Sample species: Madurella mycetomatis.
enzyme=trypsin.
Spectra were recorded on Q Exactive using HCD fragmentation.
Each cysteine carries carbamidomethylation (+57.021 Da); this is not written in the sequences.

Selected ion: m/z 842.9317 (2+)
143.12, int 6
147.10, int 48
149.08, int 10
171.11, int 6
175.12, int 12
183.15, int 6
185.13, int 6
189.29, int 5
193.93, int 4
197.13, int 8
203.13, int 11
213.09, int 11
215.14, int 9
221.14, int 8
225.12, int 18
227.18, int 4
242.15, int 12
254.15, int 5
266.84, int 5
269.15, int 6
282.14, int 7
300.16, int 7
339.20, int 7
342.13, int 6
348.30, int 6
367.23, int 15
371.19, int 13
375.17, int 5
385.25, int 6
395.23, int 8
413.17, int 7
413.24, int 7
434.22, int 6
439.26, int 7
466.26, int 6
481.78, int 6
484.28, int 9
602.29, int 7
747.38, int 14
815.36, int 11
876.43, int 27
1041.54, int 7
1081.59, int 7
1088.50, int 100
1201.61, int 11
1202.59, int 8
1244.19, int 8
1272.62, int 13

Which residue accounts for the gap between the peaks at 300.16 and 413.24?
Taking the difference yields 113.08, in agreement with leucine or isoleucine (L/I), residue mass 113.08.

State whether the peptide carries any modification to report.
The answer is no.

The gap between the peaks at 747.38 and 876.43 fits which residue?
The gap equals 129.05 and corresponds to glutamate (E), which has a residue mass of 129.04.

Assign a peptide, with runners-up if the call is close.
ELGLAIPDEALEQMR
Confidence: confident, 99%
Other possibilities: none found

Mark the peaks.
m/z 143.12: internal LG-CO
m/z 171.11: internal LG
m/z 175.12: y1+
m/z 185.13: internal LA
m/z 213.09: internal PD
m/z 215.14: a2+
m/z 225.12: b2-H2O+
m/z 242.15: internal GLA
m/z 282.14: b3-H2O+
m/z 300.16: b3+
m/z 342.13: internal PDE
m/z 371.19: internal LEQ
m/z 395.23: b4-H2O+
m/z 413.17: internal PDEA
m/z 413.24: b4+
m/z 434.22: y3+
m/z 466.26: b5-H2O+
m/z 484.28: b5+
m/z 747.38: y6+
m/z 876.43: y7+
m/z 1088.50: y9+
m/z 1201.61: y10+
m/z 1272.62: y11+

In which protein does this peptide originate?
Adenylosuccinate lyase (MMYC01_207754, A0A175VTG3), residues 54 to 68.

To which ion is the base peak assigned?
The annotation at m/z 1088.50 is y9+, which stands for the last 9 residues (PDEALEQMR), charge 1+.

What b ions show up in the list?
b3, b4 and b5.